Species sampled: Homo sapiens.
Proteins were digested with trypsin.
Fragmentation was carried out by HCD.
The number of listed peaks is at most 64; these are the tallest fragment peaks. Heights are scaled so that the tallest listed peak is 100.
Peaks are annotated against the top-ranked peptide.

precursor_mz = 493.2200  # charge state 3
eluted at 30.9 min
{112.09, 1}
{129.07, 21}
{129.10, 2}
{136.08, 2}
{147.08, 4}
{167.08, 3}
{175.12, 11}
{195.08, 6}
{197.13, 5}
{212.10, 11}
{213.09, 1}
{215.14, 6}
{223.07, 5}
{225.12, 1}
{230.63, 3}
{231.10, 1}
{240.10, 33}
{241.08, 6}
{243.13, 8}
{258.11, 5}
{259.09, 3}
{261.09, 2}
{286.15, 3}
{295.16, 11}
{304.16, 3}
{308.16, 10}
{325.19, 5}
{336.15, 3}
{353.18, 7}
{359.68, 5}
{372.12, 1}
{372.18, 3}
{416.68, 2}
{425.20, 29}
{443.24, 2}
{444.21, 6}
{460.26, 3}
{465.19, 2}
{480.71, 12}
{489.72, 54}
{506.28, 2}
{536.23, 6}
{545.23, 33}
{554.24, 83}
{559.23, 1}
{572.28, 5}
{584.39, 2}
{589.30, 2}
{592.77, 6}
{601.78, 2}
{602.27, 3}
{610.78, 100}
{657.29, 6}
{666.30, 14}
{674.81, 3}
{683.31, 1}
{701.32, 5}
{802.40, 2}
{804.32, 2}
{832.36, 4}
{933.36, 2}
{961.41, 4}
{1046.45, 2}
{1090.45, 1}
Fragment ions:
* 610.78 = y9^2
* 554.24 = y8^2
* 489.72 = y7^2
* 545.23 = y8-H2O^2
* 240.10 = b2-H2O
* 425.20 = y6^2
* 666.30 = y10-NH3^2
* 480.71 = y7-H2O^2
* 175.12 = y1
* 295.16 = y4^2
* 243.13 = internal LE
* 353.18 = b3-H2O
* 215.14 = internal LE-CO
* 241.08 = b2-NH3
* 258.11 = b2
* 701.32 = y5-NH3
* 359.68 = y5^2
* 572.28 = y4-NH3
* 832.36 = y6-NH3
* 961.41 = y7-NH3
* 230.63 = y3^2
* 259.09 = internal EE
* 372.18 = internal LEE
* 460.26 = y3
* 602.27 = y9-NH3^2
* 674.81 = y10^2
* 286.15 = y4-H2O^2
* 304.16 = y2
* 443.24 = y3-NH3
* 601.78 = y9-H2O^2
* 589.30 = y4
* 416.68 = y6-NH3^2
* 261.09 = internal EM
* 231.10 = internal EE-CO
* 225.12 = internal LE-H2O
* 1090.45 = y8-NH3
* 112.09 = imm. R-NH3
Candidate: EQLEEMEERQ[Deamidated]R (prob. 90%)
Chemical formula: C58H96N18O25S
Calculated monoisotopic mass: 1476.6515 Da
Precursor mass error: -9.0 ppm
Share of listed intensity explained: 80%
Protein match: Syncoilin (SYNC, Q9H7C4)
Residues: 412-422
Precursor neutral mass: 1476.638 Da
Residues the ladder does not order: none